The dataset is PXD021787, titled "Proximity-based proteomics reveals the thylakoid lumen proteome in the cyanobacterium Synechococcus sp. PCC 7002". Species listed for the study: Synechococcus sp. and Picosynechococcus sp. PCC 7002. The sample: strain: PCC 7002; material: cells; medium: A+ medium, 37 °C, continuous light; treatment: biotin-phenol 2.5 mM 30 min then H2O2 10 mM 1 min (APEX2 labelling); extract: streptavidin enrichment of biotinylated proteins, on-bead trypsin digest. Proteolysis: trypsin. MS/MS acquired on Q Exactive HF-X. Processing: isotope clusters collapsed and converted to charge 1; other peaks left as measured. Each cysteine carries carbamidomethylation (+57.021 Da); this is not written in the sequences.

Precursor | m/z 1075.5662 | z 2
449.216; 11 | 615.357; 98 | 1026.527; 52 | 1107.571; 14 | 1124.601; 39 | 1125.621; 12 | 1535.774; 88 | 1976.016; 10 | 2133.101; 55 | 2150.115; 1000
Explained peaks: 615.357 = y5, 1124.601 = y10, 449.216 = b3 +RYE, 1026.527 = b8, 1535.774 = b13, 1976.016 = b17, 1107.571 = y10-NH3, 2150.115 = p
Proposed sequence: RYETLSYLPPLSDQQIAR
Estimated confidence: 60%
Competing matches: something else - 40%
Precursor neutral mass: 2149.118 Da